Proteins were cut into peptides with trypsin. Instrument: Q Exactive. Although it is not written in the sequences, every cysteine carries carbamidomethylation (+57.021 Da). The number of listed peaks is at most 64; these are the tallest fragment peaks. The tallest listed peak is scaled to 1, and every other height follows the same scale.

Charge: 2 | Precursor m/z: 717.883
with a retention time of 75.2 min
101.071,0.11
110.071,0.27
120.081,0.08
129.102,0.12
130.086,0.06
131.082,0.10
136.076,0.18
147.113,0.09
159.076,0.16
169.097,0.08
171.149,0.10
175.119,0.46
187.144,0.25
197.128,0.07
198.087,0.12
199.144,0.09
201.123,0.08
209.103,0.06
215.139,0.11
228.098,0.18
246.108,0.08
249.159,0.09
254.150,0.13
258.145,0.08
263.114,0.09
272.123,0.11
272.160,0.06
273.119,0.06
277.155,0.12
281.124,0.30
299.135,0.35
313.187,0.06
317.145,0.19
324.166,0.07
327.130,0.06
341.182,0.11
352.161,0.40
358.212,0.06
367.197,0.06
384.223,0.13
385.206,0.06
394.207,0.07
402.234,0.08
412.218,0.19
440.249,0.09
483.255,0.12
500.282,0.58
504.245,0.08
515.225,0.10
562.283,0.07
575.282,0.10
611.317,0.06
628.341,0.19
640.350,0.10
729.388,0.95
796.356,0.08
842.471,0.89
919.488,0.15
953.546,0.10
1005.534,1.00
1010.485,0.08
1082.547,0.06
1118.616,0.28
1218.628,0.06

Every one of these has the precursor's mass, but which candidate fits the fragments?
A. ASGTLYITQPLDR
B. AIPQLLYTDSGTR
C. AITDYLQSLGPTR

The answer is A. For the b and y ions, the match counts are 9 for A, 1 for B and 2 for C.

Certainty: 0.99
Assignments:
* 175.12 = y1
* 500.28 = y4
* 628.34 = y5
* 729.39 = y6
* 842.47 = y7
* 1005.53 = y8
* 1118.62 = y9
* 159.08 = b2
* 317.15 = b4
* 273.12 = y2-NH3
* 483.26 = y4-NH3
* 611.32 = y5-NH3
* 198.09 = b3-H2O
* 299.14 = b4-H2O
* 412.22 = b5-H2O
* 575.28 = b6-H2O
* 131.08 = a2
* 187.14 = internal TL-CO
* 197.13 = internal TL-H2O
* 215.14 = internal TL
* 228.10 = internal SGT-H2O
* 246.11 = internal SGT
* 249.16 = internal LY-CO
* 254.15 = internal GTL-H2O
* 272.16 = internal GTL
* 277.16 = internal LY
* 440.25 = internal ITQP
* 101.07 = imm(Q)
* 136.08 = imm(Y)